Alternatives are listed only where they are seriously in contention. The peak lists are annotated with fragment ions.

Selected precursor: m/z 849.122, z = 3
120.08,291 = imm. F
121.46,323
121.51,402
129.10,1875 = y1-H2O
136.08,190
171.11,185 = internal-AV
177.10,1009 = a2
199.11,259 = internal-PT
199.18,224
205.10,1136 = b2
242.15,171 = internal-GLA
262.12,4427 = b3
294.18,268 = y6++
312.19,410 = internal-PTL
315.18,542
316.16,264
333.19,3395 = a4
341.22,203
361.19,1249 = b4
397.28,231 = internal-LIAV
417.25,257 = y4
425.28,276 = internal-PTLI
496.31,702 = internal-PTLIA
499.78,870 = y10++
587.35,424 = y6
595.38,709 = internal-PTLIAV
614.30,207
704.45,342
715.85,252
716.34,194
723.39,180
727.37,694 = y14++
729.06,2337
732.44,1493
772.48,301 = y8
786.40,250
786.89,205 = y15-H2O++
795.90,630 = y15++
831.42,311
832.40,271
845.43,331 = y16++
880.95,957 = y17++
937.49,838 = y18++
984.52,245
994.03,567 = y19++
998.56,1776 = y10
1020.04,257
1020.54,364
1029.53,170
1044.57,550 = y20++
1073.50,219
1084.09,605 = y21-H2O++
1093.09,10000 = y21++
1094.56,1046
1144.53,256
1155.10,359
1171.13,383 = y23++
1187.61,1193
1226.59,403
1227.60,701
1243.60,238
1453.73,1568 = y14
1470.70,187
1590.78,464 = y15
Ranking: {"GFGVPTLIAVHPENDPEGKGLAQAK": "99%"}
Modified residues: none
Cleavages seen: 14 of 24
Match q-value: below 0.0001
Source protein: Ketol-acid reductoisomerase (NADP(+)) (ilvC, F0RAY9)
Location: 168-192
Protein's organism: Cellulophaga lytica
Order taken from the database: G1-F2, P12-D15, P16-E17, G18-K19, G20-L21, A22-K25

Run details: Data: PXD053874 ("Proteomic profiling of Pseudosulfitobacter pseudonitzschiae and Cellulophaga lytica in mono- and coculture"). Species listed for the study: Cellulophaga lytica and Pseudosulfitobacter pseudonitzschiae. Protein cleavage by trypsin. Note that the data were acquired on Orbitrap Exploris 480 with HCD fragmentation.